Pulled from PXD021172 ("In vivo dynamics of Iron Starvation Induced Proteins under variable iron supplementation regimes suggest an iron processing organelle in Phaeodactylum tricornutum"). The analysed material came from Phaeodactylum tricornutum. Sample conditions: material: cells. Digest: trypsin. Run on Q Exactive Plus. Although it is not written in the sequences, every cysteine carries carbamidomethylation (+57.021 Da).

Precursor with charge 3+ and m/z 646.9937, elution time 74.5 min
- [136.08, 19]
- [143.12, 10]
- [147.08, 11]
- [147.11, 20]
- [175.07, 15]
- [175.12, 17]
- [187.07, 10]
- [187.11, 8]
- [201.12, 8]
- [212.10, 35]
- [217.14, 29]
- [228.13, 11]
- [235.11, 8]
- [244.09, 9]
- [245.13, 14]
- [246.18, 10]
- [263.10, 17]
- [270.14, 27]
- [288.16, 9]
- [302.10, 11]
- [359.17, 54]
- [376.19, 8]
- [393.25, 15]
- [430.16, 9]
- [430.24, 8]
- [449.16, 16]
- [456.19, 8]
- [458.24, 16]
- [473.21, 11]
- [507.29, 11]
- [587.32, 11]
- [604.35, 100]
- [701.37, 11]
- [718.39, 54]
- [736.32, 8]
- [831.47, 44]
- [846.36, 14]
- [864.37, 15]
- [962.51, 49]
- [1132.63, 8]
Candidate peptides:
1. SSIFDADAGIMLNPNFVK, probability 99%
Elemental formula: C87H135N21O27S
Mass error: +1.8 ppm
Source protein: Glyceraldehyde-3-phosphate dehydrogenase (GapC1, Q9M7R4)
Organism: Phaeodactylum tricornutum
Peak assignments: a2 147.08, y1 147.11, b2 175.07, int DA 187.07, int SI 201.12, int NP 212.10, int IM-CO 217.14, int LN 228.13, int FD-CO 235.11, int DAG 244.09, int IM 245.13, y2 246.18, int FD 263.10, b3-H2O 270.14, b3 288.16, int DAD 302.10, int PNF 359.17, int IFD 376.19, y3 393.25, int FDAD 449.16, int PNFV 458.24, int NPNF 473.21, y4 507.29, y5-NH3 587.32, y5 604.35, y6-NH3 701.37, y6 718.39, b7 736.32, y7 831.47, b9-H2O 846.36, b9 864.37, y8 962.51, y10 1132.63